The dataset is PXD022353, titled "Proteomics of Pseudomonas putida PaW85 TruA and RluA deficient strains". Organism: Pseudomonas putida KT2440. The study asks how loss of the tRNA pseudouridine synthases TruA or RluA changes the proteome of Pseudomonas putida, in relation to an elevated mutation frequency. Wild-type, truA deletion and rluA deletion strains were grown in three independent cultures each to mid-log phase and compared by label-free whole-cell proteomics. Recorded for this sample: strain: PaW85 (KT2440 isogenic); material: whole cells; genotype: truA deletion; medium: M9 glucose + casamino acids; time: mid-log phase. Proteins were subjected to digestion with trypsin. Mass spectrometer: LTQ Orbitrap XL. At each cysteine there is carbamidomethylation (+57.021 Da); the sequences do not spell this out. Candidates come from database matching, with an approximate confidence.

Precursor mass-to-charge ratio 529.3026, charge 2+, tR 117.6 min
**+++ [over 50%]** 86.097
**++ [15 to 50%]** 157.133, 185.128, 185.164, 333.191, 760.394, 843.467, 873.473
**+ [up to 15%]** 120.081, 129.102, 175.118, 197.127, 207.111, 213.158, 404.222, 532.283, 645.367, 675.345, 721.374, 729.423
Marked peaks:
y1+ +R	175.12
y3+ +AS	333.19
y4+ +A	404.22
y5+ +Q	532.28
y6+ +L	645.37
y7+ +D	760.39
y8+ +L	873.47
b2+ +AI	185.13
a2+	157.13
L/I immonium	86.10
Best match: AILDLQAASR (prob. 99%)
Molecular formula: C45H80N14O15; Monoisotopic mass: 1056.5928 Da; Share of listed intensity explained: 78%; Backbone bonds with an ion: 7 of 9; Protein match: Phosphonate transport system-binding protein (ptxB, Q88PM6); Protein positions: 252-261; Species: Pseudomonas putida; Order not fixed by the main ion series: A1-I2, A8-S9